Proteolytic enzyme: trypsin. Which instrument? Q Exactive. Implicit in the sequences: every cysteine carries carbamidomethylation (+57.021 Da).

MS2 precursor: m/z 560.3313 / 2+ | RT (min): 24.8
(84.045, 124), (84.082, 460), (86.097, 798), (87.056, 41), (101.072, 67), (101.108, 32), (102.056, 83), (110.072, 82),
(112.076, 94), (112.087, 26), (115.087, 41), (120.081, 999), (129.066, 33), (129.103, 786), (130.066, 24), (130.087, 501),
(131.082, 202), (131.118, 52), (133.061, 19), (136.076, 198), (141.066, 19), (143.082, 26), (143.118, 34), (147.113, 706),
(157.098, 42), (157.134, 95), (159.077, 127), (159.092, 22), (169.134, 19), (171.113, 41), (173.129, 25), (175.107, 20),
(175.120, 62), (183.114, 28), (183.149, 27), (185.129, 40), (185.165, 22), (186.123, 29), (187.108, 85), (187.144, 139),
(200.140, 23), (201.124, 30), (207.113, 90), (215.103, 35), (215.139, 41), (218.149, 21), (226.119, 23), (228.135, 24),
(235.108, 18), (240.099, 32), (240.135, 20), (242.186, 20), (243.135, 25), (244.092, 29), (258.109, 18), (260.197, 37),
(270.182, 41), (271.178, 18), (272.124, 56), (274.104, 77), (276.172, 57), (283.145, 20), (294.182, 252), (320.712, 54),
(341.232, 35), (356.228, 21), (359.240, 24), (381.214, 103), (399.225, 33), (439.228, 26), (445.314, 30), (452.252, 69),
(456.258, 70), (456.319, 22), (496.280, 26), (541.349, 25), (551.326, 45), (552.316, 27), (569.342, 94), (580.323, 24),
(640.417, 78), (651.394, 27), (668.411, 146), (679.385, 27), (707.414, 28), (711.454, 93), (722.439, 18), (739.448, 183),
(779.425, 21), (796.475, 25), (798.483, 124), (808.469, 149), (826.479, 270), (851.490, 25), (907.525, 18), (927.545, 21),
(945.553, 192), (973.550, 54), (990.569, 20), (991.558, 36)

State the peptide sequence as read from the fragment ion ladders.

The precursor sits at m/z 560.3313 with charge 2+, so the neutral mass is 1118.648 Da.

The y-ion series, read from the C-terminus, with a start of 19.018 (water plus a proton):
y1 147.113: +128.095 = K
y2 294.182: +147.069 = F
y3 381.214: +87.032 = S
y4 452.252: +71.038 = A
y? 779.425: +327.173 = an unresolved gap
Beyond the last y ion, up to the whole peptide (MH+): 340.23 = an unresolved gap

With a proton (1.007) as the starting point, the b ladder from the N-terminus reads:
b2 185.129: +184.122 = possibly A + L/I (order not shown)
b3 341.232: +156.103 = R
b4 456.258: +115.026 = D
b5 569.342: +113.084 = L/I
b6 668.411: +99.069 = V
b7 739.448: +71.037 = A
b8 826.479: +87.031 = S
b9 973.550: +147.071 = F
From the last b ion up to MH+ less water: 128.09 = K

The steps fix [gap 184.122]RDLVASFK, where a mass stands for residues that they leave open. Any L could be I.

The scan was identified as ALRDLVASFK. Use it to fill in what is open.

The gap of 184.122 is AL, calculated 184.121.
The peptide's calculated mass is 1118.645 Da.

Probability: 99%
Peak assignments: 120.081 is F immonium, 86.097 is L/I immonium, 129.103 is y1-H2O, 147.113 is y1, 130.087 is y1-NH3, 84.082 is K-NH3 immonium, 826.479 is b8, 294.182 is y2, 945.553 is a9, 739.448 is b7, 808.469 is b8-H2O, 668.411 is b6, 798.483 is a8, 381.214 is y3, 157.134 is a2, 569.342 is b5, 711.454 is a7, 207.113 is internal SF-CO, 640.417 is a6, 456.258 is b4, 452.252 is y4, 276.172 is b5-H2O++, 973.550 is b9, 171.113 is internal VA, 185.129 is b2, 341.232 is b3, 143.118 is internal VA-CO, 399.225 is internal DLVA, 101.108 is K immonium, 552.316 is b5-NH3, 439.228 is b4-NH3, 112.087 is R-NH3 immonium, 541.349 is a5, 779.425 is y7, 235.108 is internal SF
Probable second peptide in the scan: SADVGVDQSLFDGKLK [z=3] - 159.077 is b2, 260.197 is y2, 274.104 is b3, 445.314 is y4, 707.414 is y6, 907.525 is y8